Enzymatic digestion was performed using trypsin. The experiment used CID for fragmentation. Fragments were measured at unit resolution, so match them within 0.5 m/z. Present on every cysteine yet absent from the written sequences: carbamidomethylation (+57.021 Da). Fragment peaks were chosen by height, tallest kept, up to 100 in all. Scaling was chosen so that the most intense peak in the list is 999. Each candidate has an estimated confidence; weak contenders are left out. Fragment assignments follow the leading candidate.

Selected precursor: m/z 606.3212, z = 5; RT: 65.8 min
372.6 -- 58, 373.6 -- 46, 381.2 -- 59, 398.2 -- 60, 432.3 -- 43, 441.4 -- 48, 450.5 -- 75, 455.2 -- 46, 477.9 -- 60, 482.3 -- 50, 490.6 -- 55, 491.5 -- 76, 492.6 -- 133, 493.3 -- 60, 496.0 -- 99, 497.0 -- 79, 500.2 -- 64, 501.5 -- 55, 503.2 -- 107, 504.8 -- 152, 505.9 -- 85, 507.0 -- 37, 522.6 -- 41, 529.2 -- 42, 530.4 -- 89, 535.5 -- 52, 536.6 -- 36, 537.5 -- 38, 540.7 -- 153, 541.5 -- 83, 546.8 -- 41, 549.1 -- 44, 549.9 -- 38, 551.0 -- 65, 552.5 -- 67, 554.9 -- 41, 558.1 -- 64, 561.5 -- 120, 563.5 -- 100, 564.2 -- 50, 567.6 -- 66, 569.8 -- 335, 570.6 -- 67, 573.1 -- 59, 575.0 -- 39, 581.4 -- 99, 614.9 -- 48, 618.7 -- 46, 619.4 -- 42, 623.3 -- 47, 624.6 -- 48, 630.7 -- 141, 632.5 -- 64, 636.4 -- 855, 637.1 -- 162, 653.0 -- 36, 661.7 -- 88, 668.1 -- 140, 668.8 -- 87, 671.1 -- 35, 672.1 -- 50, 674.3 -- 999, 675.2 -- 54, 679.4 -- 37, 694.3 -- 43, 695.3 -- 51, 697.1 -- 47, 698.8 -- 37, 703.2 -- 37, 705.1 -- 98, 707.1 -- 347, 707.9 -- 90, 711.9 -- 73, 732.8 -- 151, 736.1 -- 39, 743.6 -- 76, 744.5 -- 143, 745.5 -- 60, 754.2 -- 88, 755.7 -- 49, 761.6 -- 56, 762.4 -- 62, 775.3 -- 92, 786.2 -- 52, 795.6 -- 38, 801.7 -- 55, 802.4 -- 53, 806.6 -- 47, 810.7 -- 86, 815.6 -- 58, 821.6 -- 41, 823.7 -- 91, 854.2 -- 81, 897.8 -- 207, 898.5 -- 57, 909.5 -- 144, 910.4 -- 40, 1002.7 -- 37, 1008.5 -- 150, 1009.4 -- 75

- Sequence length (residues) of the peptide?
  A total of 28 residues.

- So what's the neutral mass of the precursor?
  Subtract 1.00728 from the m/z and multiply the result by 5: 3026.570 Da.

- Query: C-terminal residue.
  K, that is, lysine.

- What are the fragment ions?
  y3	381.2
y14+++	503.2
b9++	504.8
b10++	561.5
y16+++	569.8
y5	581.4
y18+++	636.4
y19+++	674.3
b13++ or b6	705.1
y20+++	707.1
y14++	754.2
b7	762.4
y22+++	775.3
y7	795.6
y15++	810.7
y16++	854.2
y17++	897.8
b8	909.5
b8 isotope	910.4
b9	1008.5
b9 isotope	1009.4

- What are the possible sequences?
  KENEGFGFVIISSLNRPESGATITVPHK (near certain, 99%)

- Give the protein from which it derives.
  Membrane-associated guanylate kinase, WW and PDZ domain-containing protein 2 (Magi2, Q9WVQ1, Mus musculus), residues 925 to 952; the same sequence is also encoded elsewhere (other genes: 2).